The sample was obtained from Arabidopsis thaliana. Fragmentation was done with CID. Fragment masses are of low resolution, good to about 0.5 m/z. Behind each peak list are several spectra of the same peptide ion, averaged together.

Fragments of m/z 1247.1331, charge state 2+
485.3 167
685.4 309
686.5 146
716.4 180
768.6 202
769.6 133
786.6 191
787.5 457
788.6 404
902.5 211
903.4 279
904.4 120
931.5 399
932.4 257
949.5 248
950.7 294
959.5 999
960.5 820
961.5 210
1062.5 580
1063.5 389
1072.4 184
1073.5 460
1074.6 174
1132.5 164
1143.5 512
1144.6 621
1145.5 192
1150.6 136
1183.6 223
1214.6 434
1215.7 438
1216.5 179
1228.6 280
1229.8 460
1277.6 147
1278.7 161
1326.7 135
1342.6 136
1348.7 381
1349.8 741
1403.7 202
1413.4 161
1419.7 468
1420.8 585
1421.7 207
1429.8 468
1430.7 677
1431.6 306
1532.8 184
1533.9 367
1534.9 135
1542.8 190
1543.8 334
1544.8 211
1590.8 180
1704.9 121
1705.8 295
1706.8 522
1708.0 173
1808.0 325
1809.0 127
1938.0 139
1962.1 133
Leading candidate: [iTRAQ4plex]-VQ[Deamidated]LAETYLSQAALGDAN[Deamidated]ADAIGR
Certainty: 70%
Runners-up: [iTRAQ4plex]-VQLAETYLSQ[Deamidated]AALGDAN[Deamidated]ADAIGR (25%)
Protein match: Ribulose bisphosphate carboxylase/oxygenase activase, chloroplastic (RCA, P10896) | Organism: Arabidopsis thaliana
Peak labels (first sequence): b6 (787.5) | y9 (903.4) | y9 isotope (904.4) | b7 (950.7) | y11 (1073.5) | y11 isotope (1074.6) | b9-18 (1132.5) | y12 (1144.6) | y12 isotope (1145.5) | b9 (1150.6) | y13 (1215.7) | y13 isotope (1216.5) | b10 (1278.7) | y14-17 (1326.7) | b11 (1349.8) | b12-17 (1403.7) | b12 (1420.8) | b12 isotope (1421.7) | y15 (1430.7) | y15 isotope (1431.6) | b13 (1533.9) | b13 isotope (1534.9) | y16 (1543.8) | y16 isotope (1544.8) | b14 (1590.8) | y17 (1706.8) | y17 isotope (1708.0) | y18 (1808.0) | y18 isotope (1809.0)